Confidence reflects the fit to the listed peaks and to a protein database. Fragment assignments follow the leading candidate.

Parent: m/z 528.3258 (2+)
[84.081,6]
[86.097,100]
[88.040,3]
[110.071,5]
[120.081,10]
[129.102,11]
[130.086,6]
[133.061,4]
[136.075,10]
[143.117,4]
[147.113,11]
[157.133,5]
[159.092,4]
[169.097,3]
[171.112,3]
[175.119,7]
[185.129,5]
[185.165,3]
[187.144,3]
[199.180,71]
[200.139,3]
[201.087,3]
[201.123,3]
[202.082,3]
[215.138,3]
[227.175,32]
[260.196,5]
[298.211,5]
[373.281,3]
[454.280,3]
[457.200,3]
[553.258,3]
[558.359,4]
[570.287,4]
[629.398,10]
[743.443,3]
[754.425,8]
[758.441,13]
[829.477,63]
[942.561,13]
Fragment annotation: y1 +K at 147.113, y2 +L at 260.196, y3 +L at 373.281, y5 +NA at 558.359, y6 +A at 629.398, y7 +E at 758.441, y8 +A at 829.477, y9 +L at 942.561, b2 +IL at 227.175, b3 +A at 298.211, y1-H2O at 129.102, y1-NH3 at 130.086, a2 at 199.180, LA-CO internal at 157.133, LA internal at 185.129, AE internal at 201.087, immonium K-NH3 at 84.081, immonium L/I at 86.097
Shortlist:
- ILAEANALLK (confidence 99%)
Modified residues: none; Chemical formula: C48H86N12O14; Monoisotopic mass: 1054.6386 Da; Precursor mass error: -1.5 ppm; Explained intensity: 79%; Precursor neutral mass: 1054.637 Da; Order not fixed by the main ion series: N6-A7

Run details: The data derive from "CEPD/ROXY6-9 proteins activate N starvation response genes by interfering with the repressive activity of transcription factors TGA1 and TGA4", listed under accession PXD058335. organism=Arabidopsis thaliana. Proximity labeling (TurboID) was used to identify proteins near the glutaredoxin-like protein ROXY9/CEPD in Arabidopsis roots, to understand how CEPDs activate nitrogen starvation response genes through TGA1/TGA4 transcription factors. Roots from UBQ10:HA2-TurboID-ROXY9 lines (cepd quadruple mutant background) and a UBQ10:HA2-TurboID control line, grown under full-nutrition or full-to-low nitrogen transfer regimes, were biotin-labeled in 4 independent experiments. Experimental condition: strain: Col-0; material: root; treatment: biotin 150 µM, 1 h; extract: streptavidin pull-down of biotinylated proteins. The digesting enzyme was trypsin. Spectrometer: Q Exactive HF. Peaks come from MaxQuant's processed lists, in which most multiply charged fragments are given as 1+.